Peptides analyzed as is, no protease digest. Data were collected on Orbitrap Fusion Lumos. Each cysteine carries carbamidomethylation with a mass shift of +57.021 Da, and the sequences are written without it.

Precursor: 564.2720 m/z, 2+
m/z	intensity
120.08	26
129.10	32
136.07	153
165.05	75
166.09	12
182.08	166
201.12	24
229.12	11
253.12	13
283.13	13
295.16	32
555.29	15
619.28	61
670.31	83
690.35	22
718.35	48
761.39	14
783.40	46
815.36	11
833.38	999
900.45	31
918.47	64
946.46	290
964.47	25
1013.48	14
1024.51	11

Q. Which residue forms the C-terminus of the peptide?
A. It is tyrosine (Y).

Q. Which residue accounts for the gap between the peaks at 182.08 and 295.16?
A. Delta = 113.08; match: leucine or isoleucine (L/I) (residue mass 113.08).

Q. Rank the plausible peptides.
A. YPRSDVDLY - 0.99

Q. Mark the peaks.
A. 136.07 Y immonium, 182.08 y1, 201.12 int(DL-CO), 229.12 int(DL), 295.16 y2, 555.29 int(PRSDV), 619.28 b5, 670.31 int(PRSDVD), 718.35 b6, 815.36 b7-H2O, 833.38 b7, 918.47 a8, 946.46 b8, 964.47 y8

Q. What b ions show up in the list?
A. b5, b6, b7 and b8.

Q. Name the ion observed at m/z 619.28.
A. The peak at m/z 619.28 is the ion b5, which here means the first 5 residues (YPRSD), charge 1+.